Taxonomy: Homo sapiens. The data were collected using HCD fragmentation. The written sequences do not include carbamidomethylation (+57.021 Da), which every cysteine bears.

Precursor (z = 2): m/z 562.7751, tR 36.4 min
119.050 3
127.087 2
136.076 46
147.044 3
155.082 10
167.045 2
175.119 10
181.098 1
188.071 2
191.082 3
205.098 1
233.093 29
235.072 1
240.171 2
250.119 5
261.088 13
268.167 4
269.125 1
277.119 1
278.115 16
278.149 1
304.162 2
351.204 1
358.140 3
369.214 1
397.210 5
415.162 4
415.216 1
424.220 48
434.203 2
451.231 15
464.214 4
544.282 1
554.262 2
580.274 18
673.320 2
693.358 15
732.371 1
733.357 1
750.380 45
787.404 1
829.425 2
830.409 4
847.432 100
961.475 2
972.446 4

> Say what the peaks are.
y1 (175.119) | y2 (304.162) | y3 (451.231) | y4 (580.274) | y5 (693.358) | y6 (750.380) | y7 (847.432) | y7^2 (424.220) | y8 (961.475) | b2 (278.115) | y3-NH3 (434.203) | y6-H2O (732.371) | y6-NH3 (733.357) | y7-H2O (829.425) | y7-NH3 (830.409) | y7-H2O^2 (415.216) | b2-NH3 (261.088) | b3-NH3 (358.140) | b4-NH3 (415.162) | a2 (250.119) | prec-NH3^2 (554.262) | int. PG-CO (127.087) | int. PG (155.082) | int. PGL (268.167) | int. NPG (269.125) | int. EF (277.119) | int. PGLE (397.210) | int. PGLEF (544.282) | int. PGLEFE (673.320) | Imm-Y (136.076)

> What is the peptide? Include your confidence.
YNPGLEFER [0.99]

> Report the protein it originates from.
Kinesin-like protein KIF16B (KIF16B, Q96L93), residues 592 to 600.